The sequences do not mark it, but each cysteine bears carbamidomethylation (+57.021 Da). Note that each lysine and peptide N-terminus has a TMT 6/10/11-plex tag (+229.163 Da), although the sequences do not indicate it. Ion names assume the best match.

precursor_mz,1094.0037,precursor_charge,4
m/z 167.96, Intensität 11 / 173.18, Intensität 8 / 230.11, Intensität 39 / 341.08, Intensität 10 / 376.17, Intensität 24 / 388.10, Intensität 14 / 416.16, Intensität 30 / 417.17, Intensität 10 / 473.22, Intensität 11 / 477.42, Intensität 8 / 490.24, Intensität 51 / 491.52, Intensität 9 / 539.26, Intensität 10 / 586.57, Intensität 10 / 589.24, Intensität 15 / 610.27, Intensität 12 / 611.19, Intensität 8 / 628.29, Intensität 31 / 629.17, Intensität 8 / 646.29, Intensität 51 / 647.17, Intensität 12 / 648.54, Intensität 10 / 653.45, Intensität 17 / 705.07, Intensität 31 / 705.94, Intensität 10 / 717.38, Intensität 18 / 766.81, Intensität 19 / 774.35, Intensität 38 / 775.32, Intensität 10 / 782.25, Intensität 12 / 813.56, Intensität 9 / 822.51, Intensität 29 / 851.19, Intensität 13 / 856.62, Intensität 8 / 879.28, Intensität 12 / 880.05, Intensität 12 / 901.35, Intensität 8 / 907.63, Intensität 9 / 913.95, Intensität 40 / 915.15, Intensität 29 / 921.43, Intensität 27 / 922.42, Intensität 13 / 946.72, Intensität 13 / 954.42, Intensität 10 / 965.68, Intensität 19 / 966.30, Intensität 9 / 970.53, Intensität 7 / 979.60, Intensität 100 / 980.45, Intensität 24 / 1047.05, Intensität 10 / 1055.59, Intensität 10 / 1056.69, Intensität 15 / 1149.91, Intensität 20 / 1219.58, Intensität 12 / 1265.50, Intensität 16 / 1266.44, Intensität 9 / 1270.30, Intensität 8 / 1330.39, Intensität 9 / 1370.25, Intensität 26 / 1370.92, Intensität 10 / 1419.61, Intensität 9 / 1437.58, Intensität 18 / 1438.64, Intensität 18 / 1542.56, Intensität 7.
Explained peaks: 376.17 [y1 +K], 490.24 [y2 +N], 589.24 [y3 +V], 646.29 [y4 +G], 717.38 [y5 +A], 774.35 [y6 +G], 921.43 [y7 +F], 1265.50 [y11], 1437.58 [y13 +GD], 416.16 [b1 +W], 954.42 [b6], 648.54 [b9^2+ +PPF], 851.19 [b13^2+], 879.28 [b14^2+ +G], 1056.69 [b18^2+], 1149.91 [b20^2+ +AD], 766.81 [b20^3+], 473.22 [y2-NH3], 1047.05 [y20-H3PO4^2+], 610.27 [b3-H2O], 970.53 [b16-H2O^2+], 856.62 [b23-H3PO4^3+], 1370.25 [b25-H3PO4^2+], 913.95 [b25-H3PO4^3+], 388.10 [a1 or y6^2+], 628.29 [b3 or y4-H2O], 822.51 [b12^2+ or b21^3+], 946.72 [b25^3+ or b26-H3PO4^3+], 979.60 [b16^2+ or b26^3+], 1219.58 [b22-H3PO4^2+ or b34^3+], 417.17 [b1 isotope], 647.17 [y4 isotope], 775.32 [y6 isotope], 922.42 [y7 isotope], 1266.44 [y11 isotope], 1438.64 [y13 isotope]
Assignment: WPDVARPPFNPHGGAEPGADS[Phospho]AEGDVGDGDGDFGAGVNK
Confidence: 0.99
Not ruled out: none found
Mods: phosphorylation on S21 | Molecular formula: C181[13C]8H277N50[15N]2O66P | Matched intensity: 68% | Protein: Matrix metalloproteinase-15 (MMP15, P51511) | Location: 569-607 | Species: Homo sapiens | Precursor neutral mass: 4371.986 Da | Residues the ladder does not order: P2-R6, P7-F9, N10-G13, A15-G18, A19-D20, S21-V26, G27-D28, G29-D32

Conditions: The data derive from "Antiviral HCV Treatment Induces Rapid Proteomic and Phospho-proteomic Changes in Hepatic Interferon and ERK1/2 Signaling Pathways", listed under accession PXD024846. The sample under study is from Homo sapiens. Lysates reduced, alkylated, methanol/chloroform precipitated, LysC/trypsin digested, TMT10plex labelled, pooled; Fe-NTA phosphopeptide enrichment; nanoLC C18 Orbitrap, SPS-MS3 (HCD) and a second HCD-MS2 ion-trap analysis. Recorded on Orbitrap Fusion. Fragments were measured at unit resolution, so match them within 0.5 m/z.